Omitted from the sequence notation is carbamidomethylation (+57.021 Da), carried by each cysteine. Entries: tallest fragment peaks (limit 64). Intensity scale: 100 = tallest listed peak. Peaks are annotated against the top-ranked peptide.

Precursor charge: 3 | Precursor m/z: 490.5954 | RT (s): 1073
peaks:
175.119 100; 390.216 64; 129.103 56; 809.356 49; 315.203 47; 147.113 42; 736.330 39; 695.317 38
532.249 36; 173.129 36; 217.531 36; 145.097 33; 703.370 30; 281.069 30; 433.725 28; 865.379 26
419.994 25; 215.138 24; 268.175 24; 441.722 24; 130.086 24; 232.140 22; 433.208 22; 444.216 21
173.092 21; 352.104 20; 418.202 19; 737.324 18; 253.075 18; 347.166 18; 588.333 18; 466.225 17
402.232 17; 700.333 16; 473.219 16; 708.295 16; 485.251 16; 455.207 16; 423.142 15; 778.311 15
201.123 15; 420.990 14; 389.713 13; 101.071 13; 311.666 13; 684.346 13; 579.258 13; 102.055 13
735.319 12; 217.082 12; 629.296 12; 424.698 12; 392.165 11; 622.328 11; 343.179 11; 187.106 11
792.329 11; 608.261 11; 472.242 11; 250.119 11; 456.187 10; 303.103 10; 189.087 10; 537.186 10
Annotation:
imm. Q	101.071
imm. E	102.055
y1-H2O	129.103
y1-NH3	130.086
y1	147.113
y2-NH3	201.123
b2-NH3	268.175
b5-NH3++	311.666
y3	315.203
y7-H2O++	343.179
y4	402.232
b7-NH3++	433.208
b7++	441.722
y5-NH3	472.242
y6	588.333
b5-NH3	622.328
y7	703.370
Candidate peptides: {"KRPEQQDVSSPAK": "90%"}
Formula: C61H104N20O22
Explained intensity: 27%
Backbone bonds with an ion: 5 of 12
Protein: Serine/threonine-protein kinase WNK2 (WNK2, Q9Y3S1)
Location: 1768-1780
Precursor neutral mass: 1468.764 Da
Order taken from the database: K1-Q6, V8-S9, P11-A12

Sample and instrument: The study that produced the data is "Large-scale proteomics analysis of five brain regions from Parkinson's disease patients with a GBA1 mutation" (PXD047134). This one is from Homo sapiens. The sample: material: brain tissue; clinical group: idiopathic Parkinson's disease. Proteolysis: trypsin. Instrument: Q Exactive HF; fragmentation: HCD.